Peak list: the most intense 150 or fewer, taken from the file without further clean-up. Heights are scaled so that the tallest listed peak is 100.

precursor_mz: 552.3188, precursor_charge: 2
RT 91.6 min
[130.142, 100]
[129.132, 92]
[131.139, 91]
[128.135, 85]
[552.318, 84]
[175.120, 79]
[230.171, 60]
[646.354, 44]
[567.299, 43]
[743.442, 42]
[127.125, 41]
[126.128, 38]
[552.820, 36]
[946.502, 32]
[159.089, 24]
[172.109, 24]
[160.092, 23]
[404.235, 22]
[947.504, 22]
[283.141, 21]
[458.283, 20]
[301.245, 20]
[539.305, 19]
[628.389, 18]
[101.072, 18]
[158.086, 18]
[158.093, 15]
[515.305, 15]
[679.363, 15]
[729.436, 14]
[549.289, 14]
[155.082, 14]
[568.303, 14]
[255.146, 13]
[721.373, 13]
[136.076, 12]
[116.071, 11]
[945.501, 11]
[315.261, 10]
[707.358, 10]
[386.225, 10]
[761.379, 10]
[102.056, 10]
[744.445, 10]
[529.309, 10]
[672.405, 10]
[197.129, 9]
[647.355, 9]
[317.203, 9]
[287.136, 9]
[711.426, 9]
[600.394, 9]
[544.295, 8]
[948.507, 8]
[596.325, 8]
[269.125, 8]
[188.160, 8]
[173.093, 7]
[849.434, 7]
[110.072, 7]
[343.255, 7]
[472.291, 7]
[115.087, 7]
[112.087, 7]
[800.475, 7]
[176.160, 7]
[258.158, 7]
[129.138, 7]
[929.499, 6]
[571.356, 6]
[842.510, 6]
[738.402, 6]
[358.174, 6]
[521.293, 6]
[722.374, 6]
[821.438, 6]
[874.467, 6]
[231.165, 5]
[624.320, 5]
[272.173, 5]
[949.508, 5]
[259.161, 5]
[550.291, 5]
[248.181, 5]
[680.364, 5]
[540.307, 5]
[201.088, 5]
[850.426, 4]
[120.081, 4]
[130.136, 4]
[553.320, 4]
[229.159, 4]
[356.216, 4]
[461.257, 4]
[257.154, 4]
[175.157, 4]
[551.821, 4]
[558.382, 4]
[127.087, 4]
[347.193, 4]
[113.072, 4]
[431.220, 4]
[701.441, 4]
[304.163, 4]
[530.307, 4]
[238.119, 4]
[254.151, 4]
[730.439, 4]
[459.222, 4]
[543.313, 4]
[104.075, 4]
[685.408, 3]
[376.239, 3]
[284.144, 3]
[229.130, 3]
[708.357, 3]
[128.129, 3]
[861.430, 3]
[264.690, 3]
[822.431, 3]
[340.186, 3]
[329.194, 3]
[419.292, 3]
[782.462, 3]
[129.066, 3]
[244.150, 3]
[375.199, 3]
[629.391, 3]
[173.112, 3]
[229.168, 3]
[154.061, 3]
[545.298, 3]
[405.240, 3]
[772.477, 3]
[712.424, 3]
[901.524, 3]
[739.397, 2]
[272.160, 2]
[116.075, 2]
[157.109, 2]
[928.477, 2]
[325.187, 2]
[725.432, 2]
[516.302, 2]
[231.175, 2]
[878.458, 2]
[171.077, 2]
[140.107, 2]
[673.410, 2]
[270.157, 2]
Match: (tmt)-LDGITAER
ID confidence: 0.50
Other candidates: (tmt)-LDGLTAER (prob. 0.50)
Neutral mass: 1102.623 Da
Matched peaks, taking the likeliest candidate:
mz,ion
130.142,reporter ion
129.132,reporter ion
131.139,reporter ion
128.135,reporter ion
552.318,precursor^2
175.120,y1
230.171,tag ion
646.354,y6
127.125,reporter ion
126.128,reporter ion
552.820,precursor^2 isotope
458.283,b2
628.389,b4
158.093,y1-NH3
515.305,b3
729.436,b5
315.261,a1
761.379,y7
102.056,imm. E
647.355,y6 isotope
287.136,y2-NH3
711.426,b5-H2O
600.394,a4
343.255,b1
112.087,imm. R-NH3
800.475,b6
129.138,reporter ion
358.174,y3-NH3
130.136,reporter ion
553.320,precursor^2 2nd isotope
701.441,a5
304.163,y2
254.151,int(GIT-H2O)
730.439,b5 isotope
459.222,y4-NH3
543.313,precursor-H2O^2
128.129,reporter ion
782.462,b6-H2O
375.199,y3
629.391,b4 isotope
772.477,a6
712.424,b5-H2O isotope
272.160,int(GIT)
157.109,y1-H2O
231.175,tag ion isotope

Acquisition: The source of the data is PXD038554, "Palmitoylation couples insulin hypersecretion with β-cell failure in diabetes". This one is from Mus musculus. Sample conditions: material: pancreatic islets; extract: acyl-RAC palmitoylated protein enrichment. Proteins were proteolysed with trypsin. Instrument of acquisition: Q Exactive HF.